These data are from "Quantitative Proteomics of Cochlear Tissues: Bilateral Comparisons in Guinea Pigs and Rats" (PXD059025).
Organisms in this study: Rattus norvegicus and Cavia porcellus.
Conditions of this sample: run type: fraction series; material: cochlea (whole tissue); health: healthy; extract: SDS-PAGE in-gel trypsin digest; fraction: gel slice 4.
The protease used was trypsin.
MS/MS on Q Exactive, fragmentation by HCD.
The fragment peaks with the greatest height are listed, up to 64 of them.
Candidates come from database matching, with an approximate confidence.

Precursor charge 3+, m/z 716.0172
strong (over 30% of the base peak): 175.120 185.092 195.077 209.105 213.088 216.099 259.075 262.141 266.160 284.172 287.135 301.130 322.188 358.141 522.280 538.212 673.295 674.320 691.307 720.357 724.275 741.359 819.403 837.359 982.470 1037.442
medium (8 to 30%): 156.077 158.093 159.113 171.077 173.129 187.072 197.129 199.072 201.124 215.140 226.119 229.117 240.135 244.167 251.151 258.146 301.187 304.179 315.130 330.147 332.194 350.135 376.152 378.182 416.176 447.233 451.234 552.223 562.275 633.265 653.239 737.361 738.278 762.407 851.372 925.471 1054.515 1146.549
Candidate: TNAEIHAINEAYKEDYHK (prob. 99%)
Formula: C94H140N26O32
Precursor mass error: +7.9 ppm
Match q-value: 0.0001
Source protein: Annexin (ANXA6, A0A286X7S2)
Species: Cavia porcellus
Stretches of unproven order: T1-N2, I5-A7, I8-A11, E14-D15, H17-K18
Ion assignments: 284.172 (y2); 447.233 (y3); 691.307 (y5); 819.403 (y6); 982.470 (y7); 216.099 (b2); 287.135 (b3); 416.176 (b4); 737.361 (b7); 266.160 (y2-H2O); 673.295 (y5-H2O); 199.072 (b2-NH3); 1146.549 (b11-H2O); 315.130 (int NAE); 322.188 (int IHA); 451.234 (int AEIH)